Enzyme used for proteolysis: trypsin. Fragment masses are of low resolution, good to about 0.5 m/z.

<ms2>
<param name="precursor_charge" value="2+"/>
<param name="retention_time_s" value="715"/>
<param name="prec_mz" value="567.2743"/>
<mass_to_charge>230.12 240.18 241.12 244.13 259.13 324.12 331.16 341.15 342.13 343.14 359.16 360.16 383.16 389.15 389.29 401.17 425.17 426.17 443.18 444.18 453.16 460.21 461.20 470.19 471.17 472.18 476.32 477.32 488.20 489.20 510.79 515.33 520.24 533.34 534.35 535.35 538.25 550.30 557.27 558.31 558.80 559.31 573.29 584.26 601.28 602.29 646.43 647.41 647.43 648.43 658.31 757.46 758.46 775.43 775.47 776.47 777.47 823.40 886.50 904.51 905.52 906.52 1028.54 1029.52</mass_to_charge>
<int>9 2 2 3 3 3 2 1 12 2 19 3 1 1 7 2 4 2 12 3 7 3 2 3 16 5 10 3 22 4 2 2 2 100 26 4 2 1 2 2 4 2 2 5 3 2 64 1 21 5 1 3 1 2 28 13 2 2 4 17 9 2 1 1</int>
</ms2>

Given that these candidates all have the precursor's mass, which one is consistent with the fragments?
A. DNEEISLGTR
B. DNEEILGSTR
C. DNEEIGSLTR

Candidate C: DNEEIGSLTR. A count of matched b and y ions gives 10 for A, 10 for B and 13 for C.

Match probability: 99%
Explained peaks:
230.12,b2
259.13,y2-17
342.13,b3-17
359.16,b3
360.16,b3 isotope
389.29,y3
460.21,a4
470.19,b4-18
471.17,b4-17
472.18,b4-17 isotope
476.32,y4
477.32,y4 isotope
488.20,b4
489.20,b4 isotope
533.34,y5
534.35,y5 isotope
558.31,prec-18^2
573.29,a5
584.26,b5-17
601.28,b5
602.29,b5 isotope
646.43,y6
647.41,y6 isotope
658.31,b6
757.46,y7-18
775.47,y7
776.47,y7 isotope
886.50,y8-18
904.51,y8
905.52,y8 isotope